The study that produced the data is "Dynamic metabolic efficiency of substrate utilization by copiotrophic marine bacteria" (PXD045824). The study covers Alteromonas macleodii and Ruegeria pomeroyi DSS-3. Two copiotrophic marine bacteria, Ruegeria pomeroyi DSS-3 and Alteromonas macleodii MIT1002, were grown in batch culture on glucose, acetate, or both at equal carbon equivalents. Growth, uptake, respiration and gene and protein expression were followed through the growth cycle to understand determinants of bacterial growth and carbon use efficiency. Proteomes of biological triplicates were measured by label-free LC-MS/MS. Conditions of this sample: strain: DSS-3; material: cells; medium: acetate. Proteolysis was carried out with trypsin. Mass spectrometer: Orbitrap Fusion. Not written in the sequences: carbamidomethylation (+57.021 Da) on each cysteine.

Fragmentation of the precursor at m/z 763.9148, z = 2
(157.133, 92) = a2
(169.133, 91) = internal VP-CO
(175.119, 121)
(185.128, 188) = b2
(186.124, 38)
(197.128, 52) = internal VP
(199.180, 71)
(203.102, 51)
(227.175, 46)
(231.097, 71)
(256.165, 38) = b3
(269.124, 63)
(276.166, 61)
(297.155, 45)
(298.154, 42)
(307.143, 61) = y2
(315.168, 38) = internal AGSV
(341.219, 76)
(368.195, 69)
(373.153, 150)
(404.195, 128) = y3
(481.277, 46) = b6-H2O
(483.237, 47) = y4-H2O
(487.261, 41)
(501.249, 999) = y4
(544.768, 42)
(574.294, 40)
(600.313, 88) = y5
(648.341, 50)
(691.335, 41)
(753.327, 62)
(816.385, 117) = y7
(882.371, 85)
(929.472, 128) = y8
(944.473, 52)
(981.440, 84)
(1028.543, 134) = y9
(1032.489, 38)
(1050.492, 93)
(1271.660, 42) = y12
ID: IAAGSVVLSEVPPCK
Probability: 99%
Elemental formula: C67H115N17O21S
Theoretical neutral mass: 1525.8174 Da
Precursor error: -1.5 ppm
Bond coverage: 9 of 14
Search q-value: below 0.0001
Source protein: Serine acetyltransferase (cysE, Q5LR82)
Precursor neutral mass: 1525.815 Da
Order not fixed by the main ion series: I1-A2, G4-V6, S9-E10, C14-K15